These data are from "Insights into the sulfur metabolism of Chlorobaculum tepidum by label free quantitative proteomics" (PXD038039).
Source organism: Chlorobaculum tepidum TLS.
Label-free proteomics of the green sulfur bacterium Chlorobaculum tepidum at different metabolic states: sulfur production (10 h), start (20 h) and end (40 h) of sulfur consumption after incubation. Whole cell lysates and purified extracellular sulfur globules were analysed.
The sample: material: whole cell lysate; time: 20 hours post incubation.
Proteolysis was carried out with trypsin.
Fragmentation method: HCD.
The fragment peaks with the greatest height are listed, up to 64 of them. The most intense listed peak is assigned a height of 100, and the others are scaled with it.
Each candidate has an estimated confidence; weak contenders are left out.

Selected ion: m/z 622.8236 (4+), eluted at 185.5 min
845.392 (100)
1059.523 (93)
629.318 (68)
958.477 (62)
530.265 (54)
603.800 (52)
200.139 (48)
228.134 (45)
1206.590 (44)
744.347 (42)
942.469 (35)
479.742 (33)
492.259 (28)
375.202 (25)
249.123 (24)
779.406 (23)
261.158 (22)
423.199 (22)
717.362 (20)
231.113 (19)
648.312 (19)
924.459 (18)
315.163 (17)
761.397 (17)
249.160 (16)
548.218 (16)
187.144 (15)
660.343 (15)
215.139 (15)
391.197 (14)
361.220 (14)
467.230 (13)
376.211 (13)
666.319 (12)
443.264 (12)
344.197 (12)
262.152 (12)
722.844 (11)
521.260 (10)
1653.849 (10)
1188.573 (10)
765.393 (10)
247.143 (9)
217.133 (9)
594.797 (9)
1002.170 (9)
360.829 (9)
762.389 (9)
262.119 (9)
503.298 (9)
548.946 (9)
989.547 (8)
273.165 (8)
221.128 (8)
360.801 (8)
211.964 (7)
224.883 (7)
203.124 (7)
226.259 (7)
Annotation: [(262.152, "y2 +SR"), (361.220, "y3 +V"), (492.259, "y4 +M"), (629.318, "y5 +H"), (315.163, "y5^2"), (744.347, "y6 +D"), (845.392, "y7 +T"), (423.199, "y7^2"), (958.477, "y8 +L"), (479.742, "y8^2"), (1059.523, "y9 +T"), (530.265, "y9^2"), (1206.590, "y10 +F"), (603.800, "y10^2"), (660.343, "y11^2 +L"), (717.362, "y12^2 +N"), (666.319, "b5"), (779.406, "b6 +L"), (942.469, "b7 +Y"), (521.260, "y9-H2O^2"), (1188.573, "y10-H2O"), (594.797, "y10-H2O^2"), (765.393, "y13-NH3^2"), (648.312, "b5-H2O"), (761.397, "b6-H2O"), (762.389, "b6-NH3"), (924.459, "b7-H2O"), (249.123, "a2"), (187.144, "int TL-CO"), (200.139, "int LN-CO"), (215.139, "int TL"), (228.134, "int LN"), (261.158, "int FL"), (262.119, "int NF"), (375.202, "int NFL"), (391.197, "int YLN"), (503.298, "int KNFL")]
Rank 1: EFKNFLYLNLFTLTDHMVSR
Probability: 99%
PTMs: none
Elemental formula: C116H174N28O31S
Calculated monoisotopic mass: 2487.2621 Da
Share of listed intensity explained: 83%
Bond coverage: 14 of 19
Observed mass: 2487.265 Da
Stretches of unproven order: E1-F5, S19-R20